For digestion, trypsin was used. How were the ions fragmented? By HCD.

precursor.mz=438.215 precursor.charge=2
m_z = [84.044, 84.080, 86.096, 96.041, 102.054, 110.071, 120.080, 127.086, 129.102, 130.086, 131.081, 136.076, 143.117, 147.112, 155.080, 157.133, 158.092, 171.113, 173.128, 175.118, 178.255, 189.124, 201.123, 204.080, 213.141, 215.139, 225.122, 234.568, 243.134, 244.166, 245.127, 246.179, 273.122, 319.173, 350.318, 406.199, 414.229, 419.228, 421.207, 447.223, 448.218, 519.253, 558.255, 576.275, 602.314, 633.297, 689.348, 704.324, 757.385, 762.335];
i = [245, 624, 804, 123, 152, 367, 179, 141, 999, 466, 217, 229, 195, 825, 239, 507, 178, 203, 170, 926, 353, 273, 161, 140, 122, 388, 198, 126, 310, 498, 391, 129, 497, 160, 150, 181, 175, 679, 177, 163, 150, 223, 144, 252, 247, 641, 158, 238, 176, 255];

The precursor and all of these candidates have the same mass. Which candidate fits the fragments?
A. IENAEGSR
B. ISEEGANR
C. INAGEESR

Candidate A, IENAEGSR. The number of matched b and y ions is 7 for A, 3 for B and 2 for C.

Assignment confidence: very strong
Matched peaks:
175.118,y1
319.173,y3
448.218,y4
519.253,y5
633.297,y6
762.335,y7
243.134,b2
158.092,y1-NH3
245.127,y2-NH3
225.122,b2-H2O
215.139,a2
84.044,E-H2O immonium
86.096,L/I immonium
102.054,E immonium